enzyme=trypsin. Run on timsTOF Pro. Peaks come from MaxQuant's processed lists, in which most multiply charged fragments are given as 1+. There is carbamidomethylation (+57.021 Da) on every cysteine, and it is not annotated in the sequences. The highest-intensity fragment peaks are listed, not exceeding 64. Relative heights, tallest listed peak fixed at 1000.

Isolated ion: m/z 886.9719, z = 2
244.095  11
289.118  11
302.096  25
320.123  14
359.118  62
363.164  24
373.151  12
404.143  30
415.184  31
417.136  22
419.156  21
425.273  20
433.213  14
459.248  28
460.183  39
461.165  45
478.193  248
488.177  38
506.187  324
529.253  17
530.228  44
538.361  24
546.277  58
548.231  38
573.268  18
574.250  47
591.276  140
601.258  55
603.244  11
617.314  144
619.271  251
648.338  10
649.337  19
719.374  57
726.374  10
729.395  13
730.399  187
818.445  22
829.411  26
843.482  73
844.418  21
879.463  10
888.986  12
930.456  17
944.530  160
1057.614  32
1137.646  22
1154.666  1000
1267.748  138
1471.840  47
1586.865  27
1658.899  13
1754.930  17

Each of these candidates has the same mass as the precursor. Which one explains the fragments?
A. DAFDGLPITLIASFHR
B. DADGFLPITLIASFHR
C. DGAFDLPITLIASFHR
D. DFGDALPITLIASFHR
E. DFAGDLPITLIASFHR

B (DADGFLPITLIASFHR). Matched b and y ions by option: 14 for A, 17 for B, 14 for C, 14 for D and 13 for E.

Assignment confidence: firm
Peak annotations: y10 = 1154.666 | b5 = 506.187 | b6 = 619.271 | a5 = 478.193 | y6 = 730.399 | y8 = 944.530 | y5 = 617.314 | a6 = 591.276 | y11 = 1267.748 | y7 = 843.482 | b4 = 359.118 | y4 = 546.277 | b6-H2O = 601.258 | y13 = 1471.840 | b5-H2O = 488.177 | y9 = 1057.614 | y3 = 459.248 | y14 = 1586.865 | b8 = 829.411 | b3 = 302.096 | int(PITLI) = 538.361 | y10-NH3 = 1137.646 | int(LPIT) = 425.273 | y4-NH3 = 529.253 | b9 = 930.456 | int(DGF) = 320.123